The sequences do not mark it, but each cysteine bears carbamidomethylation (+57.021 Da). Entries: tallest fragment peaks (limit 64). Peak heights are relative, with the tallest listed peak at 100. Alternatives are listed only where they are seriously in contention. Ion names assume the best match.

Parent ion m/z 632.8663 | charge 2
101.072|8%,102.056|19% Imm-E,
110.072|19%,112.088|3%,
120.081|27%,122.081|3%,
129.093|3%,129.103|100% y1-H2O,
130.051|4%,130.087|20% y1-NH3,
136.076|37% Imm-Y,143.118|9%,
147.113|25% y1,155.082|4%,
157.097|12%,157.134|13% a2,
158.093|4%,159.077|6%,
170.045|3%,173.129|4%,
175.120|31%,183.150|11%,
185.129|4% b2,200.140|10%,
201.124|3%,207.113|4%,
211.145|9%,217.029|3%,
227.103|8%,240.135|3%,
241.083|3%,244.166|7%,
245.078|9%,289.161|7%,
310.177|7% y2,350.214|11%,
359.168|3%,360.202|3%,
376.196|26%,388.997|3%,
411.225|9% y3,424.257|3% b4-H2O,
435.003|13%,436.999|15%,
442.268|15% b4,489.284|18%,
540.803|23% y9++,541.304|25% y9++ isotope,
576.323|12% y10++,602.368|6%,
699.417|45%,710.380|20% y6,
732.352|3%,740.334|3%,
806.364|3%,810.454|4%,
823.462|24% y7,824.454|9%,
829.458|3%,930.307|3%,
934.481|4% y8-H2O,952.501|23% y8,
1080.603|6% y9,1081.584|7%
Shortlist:
* LAKELGLETYK, 99%
Cleavages seen: 8 of 10
Species: Homo sapiens
Precursor neutral mass: 1263.718 Da
Order not shown by the fragments: G6-E8

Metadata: Origin (species): Homo sapiens. Experimental condition: method: Q Exactive, LC-MS/MS. The proteins had been digested by trypsin. Acquired with HCD fragmentation.